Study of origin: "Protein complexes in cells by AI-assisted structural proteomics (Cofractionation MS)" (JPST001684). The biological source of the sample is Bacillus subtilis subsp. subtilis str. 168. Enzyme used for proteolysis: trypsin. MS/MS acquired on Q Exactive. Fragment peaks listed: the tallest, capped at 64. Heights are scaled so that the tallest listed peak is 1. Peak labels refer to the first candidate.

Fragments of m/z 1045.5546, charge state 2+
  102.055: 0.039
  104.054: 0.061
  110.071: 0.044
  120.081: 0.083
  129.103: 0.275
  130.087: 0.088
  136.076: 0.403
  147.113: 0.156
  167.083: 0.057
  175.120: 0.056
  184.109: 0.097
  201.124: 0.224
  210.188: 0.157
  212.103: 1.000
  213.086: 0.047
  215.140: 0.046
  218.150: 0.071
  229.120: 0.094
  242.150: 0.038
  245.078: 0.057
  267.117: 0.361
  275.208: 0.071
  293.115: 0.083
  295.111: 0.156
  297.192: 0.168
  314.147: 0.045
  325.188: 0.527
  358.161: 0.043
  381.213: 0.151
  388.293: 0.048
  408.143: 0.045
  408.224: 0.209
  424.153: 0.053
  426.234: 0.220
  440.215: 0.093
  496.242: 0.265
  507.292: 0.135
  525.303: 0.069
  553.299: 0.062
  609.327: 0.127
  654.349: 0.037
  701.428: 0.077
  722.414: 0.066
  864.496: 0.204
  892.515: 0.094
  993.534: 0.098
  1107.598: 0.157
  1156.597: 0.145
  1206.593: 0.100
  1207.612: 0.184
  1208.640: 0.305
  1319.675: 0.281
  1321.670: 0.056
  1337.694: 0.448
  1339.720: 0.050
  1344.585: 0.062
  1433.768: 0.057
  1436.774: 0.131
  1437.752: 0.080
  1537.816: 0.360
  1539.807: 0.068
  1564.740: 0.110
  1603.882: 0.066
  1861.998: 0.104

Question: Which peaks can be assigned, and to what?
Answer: 147.11 (y1), 218.15 (y2), 381.21 (y3), 496.24 (y4), 609.33 (y5), 722.41 (y6), 892.52 (y8), 1107.60 (y10), 1337.69 (y12), 1436.77 (y13), 1537.82 (y14), 1862.00 (y17), 229.12 (b2), 440.22 (b4), 553.30 (b5), 654.35 (b6), 129.10 (y1-H2O), 130.09 (y1-NH3), 1319.68 (y12-H2O), 201.12 (a2), 525.30 (a5), 325.19 (internal IPN), 426.23 (internal PNIT), 102.06 (immonium E), 136.08 (immonium Y)

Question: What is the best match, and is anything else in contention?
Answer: DIPNITVETSQGLLIDYAK 99%

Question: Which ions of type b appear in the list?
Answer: b2, b4, b5 and b6.

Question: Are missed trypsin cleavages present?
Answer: Count: 0.

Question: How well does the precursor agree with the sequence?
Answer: Expected m/z 1045.5544; deviation +0.2 ppm.